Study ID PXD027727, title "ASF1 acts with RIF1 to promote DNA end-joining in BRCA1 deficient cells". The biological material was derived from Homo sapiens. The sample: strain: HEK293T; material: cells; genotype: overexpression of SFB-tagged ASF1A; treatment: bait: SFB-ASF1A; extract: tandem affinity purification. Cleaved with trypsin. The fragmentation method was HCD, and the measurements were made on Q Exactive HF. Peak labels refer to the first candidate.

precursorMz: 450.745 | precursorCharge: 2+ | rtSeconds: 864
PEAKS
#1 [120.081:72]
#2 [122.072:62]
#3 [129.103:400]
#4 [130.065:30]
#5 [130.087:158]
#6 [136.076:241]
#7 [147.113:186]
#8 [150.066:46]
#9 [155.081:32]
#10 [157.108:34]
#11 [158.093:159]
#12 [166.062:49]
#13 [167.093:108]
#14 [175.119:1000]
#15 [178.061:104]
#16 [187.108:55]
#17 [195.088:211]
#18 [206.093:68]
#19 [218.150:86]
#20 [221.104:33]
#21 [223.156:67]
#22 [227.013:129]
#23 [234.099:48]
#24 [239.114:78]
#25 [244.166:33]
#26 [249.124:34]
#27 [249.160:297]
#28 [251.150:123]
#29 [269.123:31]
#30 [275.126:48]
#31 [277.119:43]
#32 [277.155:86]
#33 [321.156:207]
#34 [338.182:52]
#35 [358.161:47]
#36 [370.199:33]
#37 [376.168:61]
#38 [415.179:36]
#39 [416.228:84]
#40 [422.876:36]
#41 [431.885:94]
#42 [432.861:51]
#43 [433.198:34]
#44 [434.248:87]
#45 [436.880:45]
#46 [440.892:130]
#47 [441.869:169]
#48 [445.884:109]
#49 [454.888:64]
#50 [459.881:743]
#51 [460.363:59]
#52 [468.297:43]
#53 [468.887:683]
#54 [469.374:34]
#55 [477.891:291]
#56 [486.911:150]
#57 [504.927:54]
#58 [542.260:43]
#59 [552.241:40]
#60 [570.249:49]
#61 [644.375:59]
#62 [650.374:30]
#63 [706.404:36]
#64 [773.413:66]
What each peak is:
y1-H2O	129.10
y1-NH3	130.09
y1	147.11
a2	167.09
b2	195.09
y2	218.15
b4-H2O	415.18
b4	433.20
y4	468.30
a5	542.26
b5-H2O	552.24
b5	570.25
y6	706.40
Best hit: GHTHHLAK (70%)